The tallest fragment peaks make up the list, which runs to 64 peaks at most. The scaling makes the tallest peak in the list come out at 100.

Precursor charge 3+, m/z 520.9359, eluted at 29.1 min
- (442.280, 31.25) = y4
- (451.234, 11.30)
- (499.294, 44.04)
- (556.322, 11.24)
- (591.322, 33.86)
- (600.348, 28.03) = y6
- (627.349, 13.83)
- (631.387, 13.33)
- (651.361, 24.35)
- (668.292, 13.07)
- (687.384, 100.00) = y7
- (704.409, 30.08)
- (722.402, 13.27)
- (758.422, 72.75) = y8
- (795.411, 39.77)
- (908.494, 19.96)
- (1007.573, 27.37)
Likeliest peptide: ATSSVEEVASTGPGIR
How sure: 0.90
Calculated mass: 1559.7791 Da; Matched intensity: 44%; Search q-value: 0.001; Precursor neutral mass: 1559.786 Da

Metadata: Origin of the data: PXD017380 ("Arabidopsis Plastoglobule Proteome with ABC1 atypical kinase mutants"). Species of origin: Arabidopsis thaliana. Thylakoids pelleted from leaf homogenate; plastoglobules released by sonication and floated on sucrose, lyophilized; SDS-PAGE, lanes cut into 7 or 9 slices, in-gel trypsin digestion; label-free nano-LC-MS/MS on Q Exactive. Experimental condition: strain: Col-0; time: 2.5 weeks growth; medium: soil, 16 hour photoperiod. Cleaved with trypsin. The instrument was Q Exactive.